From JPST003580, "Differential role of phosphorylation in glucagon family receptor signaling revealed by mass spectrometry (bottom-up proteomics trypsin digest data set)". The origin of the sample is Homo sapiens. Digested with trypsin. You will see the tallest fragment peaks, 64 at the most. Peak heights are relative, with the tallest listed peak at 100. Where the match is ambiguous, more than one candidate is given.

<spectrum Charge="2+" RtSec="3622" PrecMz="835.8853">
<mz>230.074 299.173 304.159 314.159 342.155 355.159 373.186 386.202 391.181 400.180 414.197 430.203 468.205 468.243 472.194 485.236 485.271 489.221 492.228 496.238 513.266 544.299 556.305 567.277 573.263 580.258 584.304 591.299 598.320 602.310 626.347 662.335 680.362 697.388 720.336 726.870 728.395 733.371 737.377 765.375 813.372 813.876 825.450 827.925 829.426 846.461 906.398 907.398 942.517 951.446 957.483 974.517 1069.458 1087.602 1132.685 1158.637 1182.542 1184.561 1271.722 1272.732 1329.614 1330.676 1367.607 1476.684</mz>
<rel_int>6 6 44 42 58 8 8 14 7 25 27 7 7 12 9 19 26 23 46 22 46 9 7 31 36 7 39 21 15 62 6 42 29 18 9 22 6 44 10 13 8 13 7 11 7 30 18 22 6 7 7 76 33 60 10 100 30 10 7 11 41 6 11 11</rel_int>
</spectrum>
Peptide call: H[Carbamidomethyl]FFLYGEFPGDER (medium); else [Carbamidomethyl]-HFFLYGEFPGDER (very low)
Positional isomers that this scan does not fully resolve.
Protein: DNA repair protein XRCC1 (XRCC1, P18887); Protein positions: 547-559
Ions assigned under the best match:
- 304.159: y2
- 573.263: y5
- 720.336: y6
- 906.398: y8
- 1069.458: y9
- 1182.542: y10
- 1329.614: y11
- 1476.684: y12
- 342.155: b2
- 489.221: b3
- 602.310: b4
- 765.375: b5
- 951.446: b7
- 1367.607: b11
- 584.304: b4-H2O
- 314.159: a2
- 737.377: a5